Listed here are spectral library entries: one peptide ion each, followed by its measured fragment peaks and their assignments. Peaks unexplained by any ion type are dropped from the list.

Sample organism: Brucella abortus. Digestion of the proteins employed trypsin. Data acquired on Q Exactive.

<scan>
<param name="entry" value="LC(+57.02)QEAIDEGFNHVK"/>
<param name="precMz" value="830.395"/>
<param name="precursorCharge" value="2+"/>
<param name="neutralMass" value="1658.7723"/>
<peakList>
  <p mz="133.043" RelativeIntensity="12" annotation="imm C(cam)"/>
  <p mz="147.112" RelativeIntensity="12" annotation="y1"/>
  <p mz="246.128" RelativeIntensity="20" annotation="a2"/>
  <p mz="258.109" RelativeIntensity="33" annotation="internal QE"/>
  <p mz="274.122" RelativeIntensity="92" annotation="b2"/>
  <p mz="289.097" RelativeIntensity="34" annotation="internal C(+57.02)Q"/>
  <p mz="383.242" RelativeIntensity="15" annotation="y3"/>
  <p mz="418.139" RelativeIntensity="16" annotation="internal C(+57.02)QE"/>
  <p mz="480.254" RelativeIntensity="13" annotation="y4-NH3"/>
  <p mz="489.181" RelativeIntensity="16" annotation="internal C(+57.02)QEA"/>
  <p mz="497.288" RelativeIntensity="11" annotation="y4"/>
  <p mz="531.224" RelativeIntensity="14" annotation="b4"/>
  <p mz="602.263" RelativeIntensity="14" annotation="b5"/>
  <p mz="701.373" RelativeIntensity="46" annotation="y6"/>
  <p mz="945.449" RelativeIntensity="100" annotation="y8"/>
  <p mz="1041.490" RelativeIntensity="12" annotation="y9-NH3"/>
  <p mz="1058.534" RelativeIntensity="71" annotation="y9"/>
  <p mz="1129.566" RelativeIntensity="71" annotation="y10"/>
  <p mz="1240.605" RelativeIntensity="13" annotation="y11-H2O"/>
  <p mz="1258.604" RelativeIntensity="49" annotation="y11"/>
  <p mz="1369.650" RelativeIntensity="50" annotation="y12-NH3"/>
  <p mz="1386.666" RelativeIntensity="18" annotation="y12"/>
</peakList>
</scan>
Estimated confidence: 99%

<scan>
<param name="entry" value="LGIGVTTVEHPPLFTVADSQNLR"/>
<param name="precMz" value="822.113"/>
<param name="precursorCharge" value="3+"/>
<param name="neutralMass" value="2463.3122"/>
<peakList>
  <p mz="171.113" RelativeIntensity="30" annotation="b2"/>
  <p mz="175.119" RelativeIntensity="15" annotation="y1"/>
  <p mz="228.133" RelativeIntensity="11" annotation="internal NL"/>
  <p mz="327.204" RelativeIntensity="12" annotation="internal GIGV"/>
  <p mz="412.292" RelativeIntensity="17" annotation="a5"/>
  <p mz="440.289" RelativeIntensity="12" annotation="b5"/>
  <p mz="617.335" RelativeIntensity="51" annotation="y5"/>
  <p mz="729.393" RelativeIntensity="88" annotation="y13^2"/>
  <p mz="732.366" RelativeIntensity="10" annotation="y6"/>
  <p mz="803.409" RelativeIntensity="63" annotation="y7"/>
  <p mz="962.503" RelativeIntensity="17" annotation="y17^2"/>
  <p mz="962.999" RelativeIntensity="31" annotation="y17^2 13C"/>
  <p mz="1003.505" RelativeIntensity="16" annotation="y9"/>
  <p mz="1013.019" RelativeIntensity="49" annotation="y18^2"/>
  <p mz="1091.064" RelativeIntensity="48" annotation="y20^2"/>
  <p mz="1150.594" RelativeIntensity="14" annotation="y10"/>
  <p mz="1176.118" RelativeIntensity="13" annotation="y22^2"/>
  <p mz="1360.719" RelativeIntensity="20" annotation="y12"/>
  <p mz="1457.778" RelativeIntensity="100" annotation="y13"/>
</peakList>
</scan>
Estimated confidence: 99%

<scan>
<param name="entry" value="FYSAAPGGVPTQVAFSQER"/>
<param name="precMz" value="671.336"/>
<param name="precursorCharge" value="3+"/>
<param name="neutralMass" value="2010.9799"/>
<peakList>
  <p mz="120.081" RelativeIntensity="42" annotation="imm F"/>
  <p mz="136.076" RelativeIntensity="31" annotation="imm Y"/>
  <p mz="155.082" RelativeIntensity="11" annotation="internal PG"/>
  <p mz="159.077" RelativeIntensity="3" annotation="internal SA"/>
  <p mz="171.113" RelativeIntensity="11" annotation="internal VA"/>
  <p mz="175.119" RelativeIntensity="17" annotation="y1"/>
  <p mz="181.097" RelativeIntensity="11" annotation="internal PT-H2O"/>
  <p mz="191.119" RelativeIntensity="6" annotation="internal AF-CO"/>
  <p mz="199.108" RelativeIntensity="11" annotation="internal PT"/>
  <p mz="212.103" RelativeIntensity="34" annotation="internal PGG"/>
  <p mz="219.114" RelativeIntensity="3" annotation="internal AF"/>
  <p mz="230.114" RelativeIntensity="14" annotation="internal TQ"/>
  <p mz="299.174" RelativeIntensity="3" annotation="internal QVA"/>
  <p mz="309.157" RelativeIntensity="23" annotation="internal PTQ-H2O"/>
  <p mz="322.141" RelativeIntensity="3" annotation="internal YSA"/>
  <p mz="327.168" RelativeIntensity="24" annotation="internal PTQ"/>
  <p mz="380.161" RelativeIntensity="11" annotation="b3-H2O"/>
  <p mz="398.170" RelativeIntensity="6" annotation="b3"/>
  <p mz="408.227" RelativeIntensity="2" annotation="internal PGGVP"/>
  <p mz="426.237" RelativeIntensity="10" annotation="internal VPTQ"/>
  <p mz="432.222" RelativeIntensity="6" annotation="y3"/>
  <p mz="441.213" RelativeIntensity="3" annotation="a4"/>
  <p mz="451.201" RelativeIntensity="7" annotation="b4-H2O"/>
  <p mz="469.208" RelativeIntensity="3" annotation="b4"/>
  <p mz="473.741" RelativeIntensity="6" annotation="y8-H2O^2"/>
  <p mz="497.275" RelativeIntensity="3" annotation="internal PTQVA"/>
  <p mz="501.248" RelativeIntensity="5" annotation="y4-H2O"/>
  <p mz="502.225" RelativeIntensity="2" annotation="y4-NH3"/>
  <p mz="512.253" RelativeIntensity="9" annotation="a5"/>
  <p mz="519.253" RelativeIntensity="36" annotation="y4"/>
  <p mz="522.241" RelativeIntensity="8" annotation="b5-H2O"/>
  <p mz="540.247" RelativeIntensity="11" annotation="b5"/>
  <p mz="573.292" RelativeIntensity="5" annotation="y10-NH3^2"/>
  <p mz="581.799" RelativeIntensity="13" annotation="y10^2"/>
  <p mz="649.303" RelativeIntensity="2" annotation="y5-NH3"/>
  <p mz="666.322" RelativeIntensity="60" annotation="y5"/>
  <p mz="719.361" RelativeIntensity="2" annotation="y6-H2O"/>
  <p mz="720.340" RelativeIntensity="2" annotation="y6-NH3"/>
  <p mz="727.873" RelativeIntensity="2" annotation="y14-H2O^2"/>
  <p mz="733.326" RelativeIntensity="2" annotation="b8-H2O"/>
  <p mz="736.878" RelativeIntensity="5" annotation="y14^2"/>
  <p mz="737.360" RelativeIntensity="100" annotation="y6"/>
  <p mz="751.348" RelativeIntensity="7" annotation="b8"/>
  <p mz="772.390" RelativeIntensity="2" annotation="y15^2"/>
  <p mz="832.399" RelativeIntensity="7" annotation="b9-H2O"/>
  <p mz="836.421" RelativeIntensity="54" annotation="y7"/>
  <p mz="850.417" RelativeIntensity="17" annotation="b9"/>
  <p mz="947.462" RelativeIntensity="8" annotation="b10"/>
  <p mz="964.491" RelativeIntensity="26" annotation="y8"/>
  <p mz="1048.503" RelativeIntensity="3" annotation="b11"/>
  <p mz="1065.536" RelativeIntensity="15" annotation="y9"/>
  <p mz="1144.577" RelativeIntensity="17" annotation="y10-H2O"/>
  <p mz="1162.588" RelativeIntensity="74" annotation="y10"/>
  <p mz="1176.579" RelativeIntensity="5" annotation="b12"/>
</peakList>
</scan>
Estimated confidence: 99%